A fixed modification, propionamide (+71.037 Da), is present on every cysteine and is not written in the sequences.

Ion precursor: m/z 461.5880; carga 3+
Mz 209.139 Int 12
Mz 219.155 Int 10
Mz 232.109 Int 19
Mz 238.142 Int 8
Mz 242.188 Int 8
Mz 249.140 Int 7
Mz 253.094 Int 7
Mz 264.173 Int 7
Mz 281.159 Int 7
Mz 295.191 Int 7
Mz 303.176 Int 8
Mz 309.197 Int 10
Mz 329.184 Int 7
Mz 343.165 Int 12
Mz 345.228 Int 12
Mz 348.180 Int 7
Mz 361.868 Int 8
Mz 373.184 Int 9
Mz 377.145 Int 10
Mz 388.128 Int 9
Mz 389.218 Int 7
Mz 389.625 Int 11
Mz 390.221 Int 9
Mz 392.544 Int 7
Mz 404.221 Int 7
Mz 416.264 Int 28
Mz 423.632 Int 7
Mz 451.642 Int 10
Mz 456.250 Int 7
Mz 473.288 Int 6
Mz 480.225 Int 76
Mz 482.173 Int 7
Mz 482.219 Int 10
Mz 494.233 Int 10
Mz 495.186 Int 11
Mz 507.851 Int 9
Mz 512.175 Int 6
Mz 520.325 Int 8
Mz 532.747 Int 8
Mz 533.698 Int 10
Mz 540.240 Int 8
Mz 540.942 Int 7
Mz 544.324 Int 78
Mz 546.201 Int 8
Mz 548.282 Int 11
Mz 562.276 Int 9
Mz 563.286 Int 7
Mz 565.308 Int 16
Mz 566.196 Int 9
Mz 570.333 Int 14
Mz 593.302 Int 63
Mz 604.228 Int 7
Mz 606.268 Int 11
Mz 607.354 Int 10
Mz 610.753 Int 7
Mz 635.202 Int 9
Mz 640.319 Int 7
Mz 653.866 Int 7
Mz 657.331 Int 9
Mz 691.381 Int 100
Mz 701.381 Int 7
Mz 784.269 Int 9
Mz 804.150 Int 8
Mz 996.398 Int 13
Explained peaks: y2 +QR = 303.18, y3 +L = 416.26, y4 +Q = 544.32, y5 +F = 691.38, b4 = 480.23, b5 +I = 593.30, y9-NH3++ = 565.31, a2 = 209.14, internal FQL = 389.22
Ranked matches:
- HVQDIVFQLQR - 0.99
PTMs: none
Formula: C62H99N19O17
Precursor error: -3.2 ppm
Intensity explained: 45%
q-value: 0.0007
Taxon: Homo sapiens
Observed mass: 1381.742 Da

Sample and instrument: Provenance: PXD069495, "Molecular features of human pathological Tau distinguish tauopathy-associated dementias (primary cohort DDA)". Species sampled: Homo sapiens. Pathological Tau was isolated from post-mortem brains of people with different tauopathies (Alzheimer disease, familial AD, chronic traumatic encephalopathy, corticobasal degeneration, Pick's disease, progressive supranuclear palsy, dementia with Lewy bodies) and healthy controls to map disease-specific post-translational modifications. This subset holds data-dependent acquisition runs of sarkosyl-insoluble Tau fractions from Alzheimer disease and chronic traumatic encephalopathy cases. Recorded for this sample: material: cerebral cortex; clinical group: Alzheimer disease; extract: sarkosyl-insoluble fraction. The protein sample was treated with trypsin for digestion. Spectrometer: timsTOF Pro.